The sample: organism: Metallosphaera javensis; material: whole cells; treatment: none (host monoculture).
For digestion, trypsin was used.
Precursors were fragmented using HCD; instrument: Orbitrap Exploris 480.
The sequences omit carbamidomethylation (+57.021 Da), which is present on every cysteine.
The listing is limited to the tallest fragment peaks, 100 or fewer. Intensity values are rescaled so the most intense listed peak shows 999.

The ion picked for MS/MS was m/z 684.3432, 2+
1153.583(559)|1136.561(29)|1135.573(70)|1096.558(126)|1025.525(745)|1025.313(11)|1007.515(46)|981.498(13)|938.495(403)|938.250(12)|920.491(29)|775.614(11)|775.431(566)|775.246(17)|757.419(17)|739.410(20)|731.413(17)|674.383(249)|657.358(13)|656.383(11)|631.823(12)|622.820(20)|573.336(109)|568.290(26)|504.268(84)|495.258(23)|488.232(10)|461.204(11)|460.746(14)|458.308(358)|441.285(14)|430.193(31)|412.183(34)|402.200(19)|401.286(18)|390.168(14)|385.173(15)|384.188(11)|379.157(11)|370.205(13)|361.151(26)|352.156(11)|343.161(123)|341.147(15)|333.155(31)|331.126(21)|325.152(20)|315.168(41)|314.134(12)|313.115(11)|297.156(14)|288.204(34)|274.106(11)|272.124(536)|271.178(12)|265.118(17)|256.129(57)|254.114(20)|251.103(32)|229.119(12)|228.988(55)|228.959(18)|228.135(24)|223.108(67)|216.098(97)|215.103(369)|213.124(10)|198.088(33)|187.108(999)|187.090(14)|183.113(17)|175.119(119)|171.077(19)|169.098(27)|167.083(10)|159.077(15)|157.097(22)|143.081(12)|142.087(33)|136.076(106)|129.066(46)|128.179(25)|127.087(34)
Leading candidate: DVGASYTTDGLLR (almost certain)
Calculated mass: 1366.6729 Da | Precursor error: -0.7 ppm | Bonds covered: 11 of 12 | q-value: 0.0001
Assignments:
y1	175.119
y2	288.204
y3	401.286
y4	458.308
y5	573.336
y6	674.383
y7	775.431
y8	938.495
y9	1025.525
y10	1096.558
y11	1153.583
b2	215.103
b3	272.124
b4	343.161
b5	430.193
y2-NH3	271.178
y4-NH3	441.285
y6-NH3	657.358
y7-H2O	757.419
y8-H2O	920.491
y8-H2O 2+	460.746
y9-H2O	1007.515
y11-H2O	1135.573
y11-NH3	1136.561
y11-H2O 2+	568.290
b3-H2O	254.114
b4-H2O	325.152
b5-H2O	412.183
a2	187.108
a4	315.168
a5	402.200
int(GA)	129.066
int(VG)	157.097
int(AS)	159.077
int(GAS-H2O)	198.088
int(GAS)	216.098
int(SY-CO)	223.108
int(VGA)	228.135
int(SY)	251.103
int(YT)	265.118
imm(Y)	136.076